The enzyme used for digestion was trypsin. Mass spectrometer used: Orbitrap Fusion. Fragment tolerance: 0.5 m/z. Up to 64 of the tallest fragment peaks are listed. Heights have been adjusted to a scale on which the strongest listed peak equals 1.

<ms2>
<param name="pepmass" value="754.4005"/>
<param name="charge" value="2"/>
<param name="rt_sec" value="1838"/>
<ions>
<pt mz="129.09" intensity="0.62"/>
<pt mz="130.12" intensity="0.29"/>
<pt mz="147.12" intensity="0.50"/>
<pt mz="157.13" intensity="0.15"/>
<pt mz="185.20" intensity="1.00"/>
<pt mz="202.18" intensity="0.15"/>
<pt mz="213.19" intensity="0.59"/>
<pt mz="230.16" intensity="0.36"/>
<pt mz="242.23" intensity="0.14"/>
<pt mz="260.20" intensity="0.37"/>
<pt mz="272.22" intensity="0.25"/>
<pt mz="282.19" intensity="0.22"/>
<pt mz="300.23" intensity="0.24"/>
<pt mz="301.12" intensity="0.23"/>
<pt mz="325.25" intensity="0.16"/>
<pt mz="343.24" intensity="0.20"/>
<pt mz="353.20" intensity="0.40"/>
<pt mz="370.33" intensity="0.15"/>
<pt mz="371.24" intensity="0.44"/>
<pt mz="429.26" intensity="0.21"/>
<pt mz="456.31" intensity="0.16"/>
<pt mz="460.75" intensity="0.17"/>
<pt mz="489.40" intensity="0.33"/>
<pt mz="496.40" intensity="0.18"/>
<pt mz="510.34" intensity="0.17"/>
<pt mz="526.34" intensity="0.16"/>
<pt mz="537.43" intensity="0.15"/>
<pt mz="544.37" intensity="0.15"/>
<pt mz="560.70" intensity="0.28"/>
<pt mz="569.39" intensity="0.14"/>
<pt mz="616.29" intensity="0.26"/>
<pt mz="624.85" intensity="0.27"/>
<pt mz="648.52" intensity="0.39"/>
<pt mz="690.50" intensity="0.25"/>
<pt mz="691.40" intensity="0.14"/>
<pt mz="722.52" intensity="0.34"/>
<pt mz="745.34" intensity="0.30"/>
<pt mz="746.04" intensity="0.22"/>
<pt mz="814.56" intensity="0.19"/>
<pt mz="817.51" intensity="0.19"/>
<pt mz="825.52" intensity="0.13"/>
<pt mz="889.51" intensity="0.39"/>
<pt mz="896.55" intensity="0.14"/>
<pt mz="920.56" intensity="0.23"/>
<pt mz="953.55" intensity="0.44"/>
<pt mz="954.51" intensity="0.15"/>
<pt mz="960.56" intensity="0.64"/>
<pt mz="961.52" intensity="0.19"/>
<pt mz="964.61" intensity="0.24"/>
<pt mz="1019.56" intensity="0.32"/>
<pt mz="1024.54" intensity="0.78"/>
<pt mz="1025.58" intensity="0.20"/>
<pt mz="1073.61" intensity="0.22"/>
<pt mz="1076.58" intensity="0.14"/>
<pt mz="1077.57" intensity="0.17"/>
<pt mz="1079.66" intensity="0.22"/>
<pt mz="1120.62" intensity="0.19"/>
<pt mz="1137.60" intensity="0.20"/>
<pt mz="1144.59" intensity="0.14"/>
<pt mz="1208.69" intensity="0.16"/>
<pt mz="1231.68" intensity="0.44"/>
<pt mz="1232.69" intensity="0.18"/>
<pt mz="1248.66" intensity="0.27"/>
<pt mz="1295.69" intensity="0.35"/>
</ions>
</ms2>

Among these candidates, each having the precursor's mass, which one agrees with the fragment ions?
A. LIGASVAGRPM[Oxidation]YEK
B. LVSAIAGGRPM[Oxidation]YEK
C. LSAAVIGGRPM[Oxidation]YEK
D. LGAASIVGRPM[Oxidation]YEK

It's B: LVSAIAGGRPM[Oxidation]YEK.

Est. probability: 0.99
What each peak is:
y(1) 147.12
y(7) 896.55
y(8) 953.55
y(9) 1024.54
y(10) 1137.60
y(11) 1208.69
y(12) 1295.69
y(12)++ 648.52
b(2) 213.19
b(3) 300.23
b(4) 371.24
b(9) 825.52
b(12) 1232.69
y(1)-H2O 129.09
y(10)-NH3 1120.62
b(3)-H2O 282.19
b(4)-H2O 353.20
b(6)-H2O 537.43
a(2) 185.20
a(3) 272.22
a(4) 343.24
a(5) 456.31
precursor-H2O++ 745.34
y(8) 13C 954.51
y(9) 13C 1025.58